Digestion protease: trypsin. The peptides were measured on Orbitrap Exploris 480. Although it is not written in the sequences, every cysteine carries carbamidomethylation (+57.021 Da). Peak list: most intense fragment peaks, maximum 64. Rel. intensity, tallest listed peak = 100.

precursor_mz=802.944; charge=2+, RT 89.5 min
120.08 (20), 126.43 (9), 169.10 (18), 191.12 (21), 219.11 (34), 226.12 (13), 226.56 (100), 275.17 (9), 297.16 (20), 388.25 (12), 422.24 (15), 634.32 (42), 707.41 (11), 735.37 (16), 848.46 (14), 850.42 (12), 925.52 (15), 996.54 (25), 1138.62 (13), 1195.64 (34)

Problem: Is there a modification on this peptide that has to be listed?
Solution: None.

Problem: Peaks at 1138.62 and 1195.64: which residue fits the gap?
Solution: The two peaks differ by 57.02; this matches glycine (G), residue mass 57.02.

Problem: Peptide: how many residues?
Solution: Length: 18 residues.

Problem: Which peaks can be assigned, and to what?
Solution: 275.17 is y3 | 388.25 is y4 | 707.41 is y7 | 925.52 is y9 | 996.54 is y10 | 1138.62 is y12 | 1195.64 is y13 | 226.12 is b3 | 297.16 is b4 | 120.08 is F immonium

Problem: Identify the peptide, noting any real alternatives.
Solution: GAPAIGAAAAFGYVLGAK
Certainty: almost certain, 99%
Other possibilities: none